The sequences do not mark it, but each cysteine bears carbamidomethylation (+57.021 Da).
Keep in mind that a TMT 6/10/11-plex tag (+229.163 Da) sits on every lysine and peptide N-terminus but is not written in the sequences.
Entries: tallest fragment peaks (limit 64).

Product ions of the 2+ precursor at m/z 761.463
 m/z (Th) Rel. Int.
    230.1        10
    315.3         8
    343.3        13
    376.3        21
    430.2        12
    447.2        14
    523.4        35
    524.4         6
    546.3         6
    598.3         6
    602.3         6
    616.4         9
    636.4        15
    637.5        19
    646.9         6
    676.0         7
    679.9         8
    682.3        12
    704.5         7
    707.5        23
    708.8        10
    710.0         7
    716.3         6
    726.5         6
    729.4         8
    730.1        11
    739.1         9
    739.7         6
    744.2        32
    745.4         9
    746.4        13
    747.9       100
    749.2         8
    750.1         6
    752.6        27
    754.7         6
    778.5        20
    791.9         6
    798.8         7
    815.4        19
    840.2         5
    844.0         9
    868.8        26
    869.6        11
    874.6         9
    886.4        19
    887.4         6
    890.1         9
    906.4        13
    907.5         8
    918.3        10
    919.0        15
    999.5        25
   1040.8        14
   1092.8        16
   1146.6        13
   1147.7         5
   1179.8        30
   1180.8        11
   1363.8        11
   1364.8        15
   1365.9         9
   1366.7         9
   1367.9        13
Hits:
1) ISWQAAIFK (confidence 99%)
Modifications: only the fixed ones | Elemental formula: C68[13C]8H118N14[15N]2O16 | Share of listed intensity explained: 46% | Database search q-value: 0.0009 | Order taken from the database: none
Fragment assignments:
376.3,y1
523.4,y2
636.4,y3
707.5,y4
778.5,y5
906.4,y6
1092.8,y7
1179.8,y8
343.3,b1
430.2,b2
616.4,b3
744.2,b4
815.4,b5
886.4,b6
999.5,b7
1146.6,b8
598.3,b3-18
726.5,b4-18
315.3,a1
752.6,p-18^2+
524.4,y2 M+1
887.4,b6 M+1
907.5,y6 M+1
1147.7,b8 M+1
1180.8,y8 M+1

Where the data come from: Sample source (organism): Homo sapiens. The study maps proteins near the angiotensin II type 1 receptor (AT1R) after stimulation with six ligands of different bias (full agonist, partial agonist, G protein-biased and beta-arrestin-biased agonists) at 90 s, 10 min and 60 min, using APEX peroxidase proximity labeling in receptor-overexpressing cells. Biotinylated proteins were enriched and quantified by multiplexed TMT proteomics, with four independent experiments per time point. Sample conditions: material: cells (streptavidin-enriched proximity-labeled proteins); genotype: doxycycline-inducible AT1R-APEX overexpression; extract: biotin-streptavidin enrichment; method: TMT multiplexed labeling, Orbitrap. Digest: trypsin. Fragmentation was carried out by CID. Fragments were measured at unit resolution, so match them within 0.5 m/z.